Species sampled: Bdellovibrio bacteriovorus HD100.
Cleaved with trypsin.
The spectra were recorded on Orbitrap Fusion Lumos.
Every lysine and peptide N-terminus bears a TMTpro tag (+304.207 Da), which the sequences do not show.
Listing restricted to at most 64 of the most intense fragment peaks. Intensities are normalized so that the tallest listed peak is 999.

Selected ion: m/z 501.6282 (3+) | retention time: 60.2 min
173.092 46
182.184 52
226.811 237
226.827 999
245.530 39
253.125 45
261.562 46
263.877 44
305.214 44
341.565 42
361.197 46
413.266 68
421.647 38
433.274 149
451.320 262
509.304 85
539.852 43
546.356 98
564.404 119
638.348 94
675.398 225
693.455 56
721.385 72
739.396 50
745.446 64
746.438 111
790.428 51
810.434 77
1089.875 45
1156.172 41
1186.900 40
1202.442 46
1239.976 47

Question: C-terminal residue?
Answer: Lysine, written K.

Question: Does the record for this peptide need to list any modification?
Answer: The answer is no.

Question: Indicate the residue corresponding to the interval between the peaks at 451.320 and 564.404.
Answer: A gap of 113.084 fits leucine or isoleucine (L/I), residue mass 113.084.

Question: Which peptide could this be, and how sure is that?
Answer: GFETAEIK (confidence 99%)

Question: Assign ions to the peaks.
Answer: 305.214: intact tag, 433.274: y5++, 451.320: y1+, 509.304: b2+, 564.404: y2+, 638.348: b3+, 693.455: y3+, 721.385: b4-H2O+, 739.396: b4+, 810.434: b5+

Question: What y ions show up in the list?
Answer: y1, y2, y3 and y5.

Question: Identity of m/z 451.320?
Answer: You are looking at y1+ at m/z 451.320, which corresponds to the last residue (K), charge 1+.

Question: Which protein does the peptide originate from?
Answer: Outer membrane protein beta-barrel domain-containing protein (Bd0100, Q6MRI0), residues 148 to 155.

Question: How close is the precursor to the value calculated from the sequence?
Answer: The deviation from the calculated m/z of 501.6285 is -0.6 ppm.